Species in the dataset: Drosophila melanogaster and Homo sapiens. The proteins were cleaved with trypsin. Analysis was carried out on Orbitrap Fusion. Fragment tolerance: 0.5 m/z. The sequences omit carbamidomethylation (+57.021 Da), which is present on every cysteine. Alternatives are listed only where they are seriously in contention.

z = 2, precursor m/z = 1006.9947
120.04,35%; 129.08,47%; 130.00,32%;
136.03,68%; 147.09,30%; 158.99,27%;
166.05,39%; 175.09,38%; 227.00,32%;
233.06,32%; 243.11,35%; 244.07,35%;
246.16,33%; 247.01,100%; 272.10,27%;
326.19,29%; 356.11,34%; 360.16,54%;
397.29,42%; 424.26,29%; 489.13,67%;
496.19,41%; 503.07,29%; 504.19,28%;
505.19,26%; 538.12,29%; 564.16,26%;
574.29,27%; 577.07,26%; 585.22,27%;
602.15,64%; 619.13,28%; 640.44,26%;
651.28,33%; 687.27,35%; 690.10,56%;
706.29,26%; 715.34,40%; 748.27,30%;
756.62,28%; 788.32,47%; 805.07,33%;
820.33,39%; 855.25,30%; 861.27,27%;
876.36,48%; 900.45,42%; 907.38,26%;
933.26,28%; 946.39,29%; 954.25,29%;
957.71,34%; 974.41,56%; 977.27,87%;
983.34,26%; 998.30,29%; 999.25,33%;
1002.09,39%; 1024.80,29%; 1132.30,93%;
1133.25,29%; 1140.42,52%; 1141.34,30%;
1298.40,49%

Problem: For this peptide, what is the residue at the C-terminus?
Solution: Arginine (R).

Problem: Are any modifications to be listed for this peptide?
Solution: Yes. Mods: oxidation on M2.

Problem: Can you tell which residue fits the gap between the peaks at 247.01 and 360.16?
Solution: The match is leucine or isoleucine (L/I): gap 113.15, residue mass 113.08.

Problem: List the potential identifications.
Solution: VM(ox)IELLGTYTADNACVAR - 99%

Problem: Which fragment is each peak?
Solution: [(175.09, "y1"), (246.16, "y2"), (690.10, "y6"), (805.07, "y7"), (876.36, "y8"), (977.27, "y9"), (1140.42, "y10"), (1298.40, "y12"), (706.29, "y13^2"), (957.71, "y17^2"), (247.01, "b2"), (360.16, "b3"), (489.13, "b4"), (602.15, "b5"), (715.34, "b6"), (585.22, "b5-17"), (574.29, "a5"), (136.03, "Y immonium"), (1141.34, "y10 isotope")]